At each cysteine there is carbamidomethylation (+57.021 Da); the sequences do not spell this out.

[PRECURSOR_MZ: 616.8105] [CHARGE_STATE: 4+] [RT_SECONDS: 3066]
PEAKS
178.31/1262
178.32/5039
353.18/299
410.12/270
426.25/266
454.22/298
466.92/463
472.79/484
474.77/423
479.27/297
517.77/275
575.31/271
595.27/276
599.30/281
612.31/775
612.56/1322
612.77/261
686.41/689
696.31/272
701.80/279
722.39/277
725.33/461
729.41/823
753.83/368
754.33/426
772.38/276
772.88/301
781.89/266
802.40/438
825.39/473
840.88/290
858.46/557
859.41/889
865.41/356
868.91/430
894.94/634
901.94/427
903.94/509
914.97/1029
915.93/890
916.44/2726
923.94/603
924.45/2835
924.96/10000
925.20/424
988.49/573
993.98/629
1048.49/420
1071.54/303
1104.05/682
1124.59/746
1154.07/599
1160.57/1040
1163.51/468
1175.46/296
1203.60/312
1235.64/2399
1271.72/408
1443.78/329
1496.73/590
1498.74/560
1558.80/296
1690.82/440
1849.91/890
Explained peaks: 454.22 -> z7^2 | 825.39 -> z15^2 | 868.91 -> z16^2 | 993.98 -> z18^2 | 1160.57 -> z21^2 | 479.27 -> c4 | 729.41 -> c6 | 1271.72 -> c12 | 1443.78 -> c14 | 722.39 -> c14^2 | 1558.80 -> c15 | 914.97 -> c17^2 | 988.49 -> c18^2 | 1154.07 -> c21^2 | 612.31 -> precursor-H2O^4 | 612.56 -> precursor-NH3^4
Best match: QVPHLHSSIALADGDRNM[+15.9949]VMTR [highly likely]; alternatively QVPHLHSSIALADGDRNMVM[+15.9949]TR [less likely]
The doubt is over which residue is modified.
Modified residues: oxidation on M18 | Formula: C102H170N34O33S2 | Theoretical neutral mass: 2463.2111 Da | Mass error: +0.7 ppm | Bond coverage: 10 of 21 | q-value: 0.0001 | Observed mass: 2463.213 Da | Residues whose order the peaks leave open: V2-H4, L5-H6, S8-A12, D13-G14, R16-N17, V19-T21

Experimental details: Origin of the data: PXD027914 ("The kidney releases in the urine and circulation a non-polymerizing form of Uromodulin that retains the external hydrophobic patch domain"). Protein cleavage by trypsin. Fragmentation | EThcD.